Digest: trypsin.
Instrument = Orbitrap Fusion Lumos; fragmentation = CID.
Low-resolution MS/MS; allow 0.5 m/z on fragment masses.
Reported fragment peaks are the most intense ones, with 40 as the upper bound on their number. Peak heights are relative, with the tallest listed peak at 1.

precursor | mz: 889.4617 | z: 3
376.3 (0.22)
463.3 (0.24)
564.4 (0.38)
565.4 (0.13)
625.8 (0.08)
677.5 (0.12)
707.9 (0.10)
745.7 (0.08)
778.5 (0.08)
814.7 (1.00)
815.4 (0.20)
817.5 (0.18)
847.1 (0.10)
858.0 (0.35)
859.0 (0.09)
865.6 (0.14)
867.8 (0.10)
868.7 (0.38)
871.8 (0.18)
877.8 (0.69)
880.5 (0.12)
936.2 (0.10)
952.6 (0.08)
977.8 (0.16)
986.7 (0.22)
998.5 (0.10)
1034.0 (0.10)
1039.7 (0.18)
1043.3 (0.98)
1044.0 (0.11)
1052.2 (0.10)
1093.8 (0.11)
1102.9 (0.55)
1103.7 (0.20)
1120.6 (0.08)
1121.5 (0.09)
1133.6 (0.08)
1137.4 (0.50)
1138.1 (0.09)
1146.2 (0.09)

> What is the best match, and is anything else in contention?
#1 [+229.1629]-AVATEC[+57.0215]GTTFFNVSSSTLTSK[+229.1629]: 0.99

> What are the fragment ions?
814.7 [b13++], 1043.3 [b18-H2O++], 1102.9 [b19++], 1137.4 [b20-H2O++], 564.4 [y3+], 858.0 [b14++], 463.3 [y2+], 376.3 [y1+], 986.7 [b17-H2O++], 815.4 [y13-H2O++], 1039.7 [y8+], 865.6 [y6+], 565.4 [y3+ 13C], 677.5 [y4+], 1093.8 [b19-H2O++], 1052.2 [b18++], 707.9 [b11++], 1146.2 [b20++], 778.5 [y5+], 1120.6 [b9+], 952.6 [y7+]

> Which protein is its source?
Katanin p60 ATPase-containing subunit A-like 1 (KATNAL1, Q9BW62), residues 260 to 280.

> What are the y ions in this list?
y1, y2, y3, y4, y5, y6, y7 and y8.